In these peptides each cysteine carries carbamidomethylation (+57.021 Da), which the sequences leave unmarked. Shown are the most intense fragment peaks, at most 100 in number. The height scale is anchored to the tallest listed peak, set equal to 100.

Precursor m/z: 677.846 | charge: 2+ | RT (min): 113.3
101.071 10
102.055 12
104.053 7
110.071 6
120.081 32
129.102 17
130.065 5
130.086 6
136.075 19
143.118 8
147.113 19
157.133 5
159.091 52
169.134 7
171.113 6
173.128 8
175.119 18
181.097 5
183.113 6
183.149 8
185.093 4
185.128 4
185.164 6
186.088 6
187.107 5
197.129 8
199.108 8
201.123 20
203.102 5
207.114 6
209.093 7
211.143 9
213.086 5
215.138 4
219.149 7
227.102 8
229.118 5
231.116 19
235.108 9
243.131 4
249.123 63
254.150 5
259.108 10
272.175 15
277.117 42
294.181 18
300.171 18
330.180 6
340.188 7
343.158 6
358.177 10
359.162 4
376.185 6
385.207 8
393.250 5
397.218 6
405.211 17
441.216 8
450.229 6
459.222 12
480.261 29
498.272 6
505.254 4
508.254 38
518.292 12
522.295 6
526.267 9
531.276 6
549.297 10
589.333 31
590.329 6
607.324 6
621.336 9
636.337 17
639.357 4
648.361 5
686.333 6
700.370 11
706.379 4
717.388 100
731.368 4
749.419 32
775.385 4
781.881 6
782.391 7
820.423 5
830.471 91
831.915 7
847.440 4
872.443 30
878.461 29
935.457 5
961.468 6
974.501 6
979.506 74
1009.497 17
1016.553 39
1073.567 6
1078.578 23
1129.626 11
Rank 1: EFVTELNEVFK 99%
Modified residues: none | Chemical formula: C63H95N13O20 | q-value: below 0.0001 | Order not fixed by the main ion series: E1-F2
Assignments:
y1	147.113
y2	294.181
y3	393.250
y4	522.295
y5	636.337
y6	749.419
y7	878.461
y8	979.506
y9	1078.578
b2	277.117
b3	376.185
y1-H2O	129.102
y1-NH3	130.086
y9-NH3^2	531.276
b2-H2O	259.108
b3-H2O	358.177
b4-H2O	459.222
a1	102.055
a2	249.123
imm(F)	120.081
Probably mixed in: EPLWIQAITER [z=2] - y1 175.119, b2 227.102, b3 340.188, y3 405.211, y4 518.292, b4 526.267, y5 589.333, y6 717.388, y7 830.471, y8 1016.553

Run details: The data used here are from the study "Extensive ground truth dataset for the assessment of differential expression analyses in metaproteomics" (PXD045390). The peptides come from proteins digested with trypsin. Fragment spectra were generated by HCD and measured on Orbitrap Exploris 480.